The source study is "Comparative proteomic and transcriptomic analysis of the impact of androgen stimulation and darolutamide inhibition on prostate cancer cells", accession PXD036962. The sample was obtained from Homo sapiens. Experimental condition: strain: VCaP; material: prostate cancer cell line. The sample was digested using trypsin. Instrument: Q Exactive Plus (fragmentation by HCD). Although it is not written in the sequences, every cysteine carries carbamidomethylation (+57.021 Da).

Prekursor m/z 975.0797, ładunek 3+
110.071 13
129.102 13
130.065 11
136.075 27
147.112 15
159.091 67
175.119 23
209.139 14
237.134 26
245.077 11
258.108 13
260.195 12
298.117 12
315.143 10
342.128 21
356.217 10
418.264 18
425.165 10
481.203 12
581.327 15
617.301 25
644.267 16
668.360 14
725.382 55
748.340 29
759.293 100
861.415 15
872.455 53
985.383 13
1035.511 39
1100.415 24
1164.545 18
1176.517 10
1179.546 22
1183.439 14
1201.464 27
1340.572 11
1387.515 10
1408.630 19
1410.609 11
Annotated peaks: 759.293 is b6 | 159.091 is imm(W) | 725.382 is y7 | 872.455 is y8 | 1035.511 is y9 | 1201.464 is b10 | 136.075 is imm(Y) | 237.134 is b2 | 1100.415 is b9 | 342.128 is internal-DPE | 1408.630 is y12 | 1164.545 is y10 | 418.264 is y4 | 644.267 is b5 | 147.112 is y1 | 581.327 is y5 | 1183.439 is b10-H2O | 668.360 is y6 | 209.139 is a2 | 985.383 is b8 | 110.071 is imm(H) | 129.102 is y1-H2O | 481.203 is b4 | 260.195 is y2 | 245.077 is internal-DE | 315.143 is internal-WQ
Candidate: HVDEYDPEDTWQDEEYFGSYGTLK, almost certain
Formula: C131H175N29O48
Precursor error: +1.0 ppm
Share of listed intensity explained: 76%
Bonds covered: 17 of 23
Source protein: Protein arginine N-methyltransferase 2 (PRMT2, P55345)
Position in protein: 87-110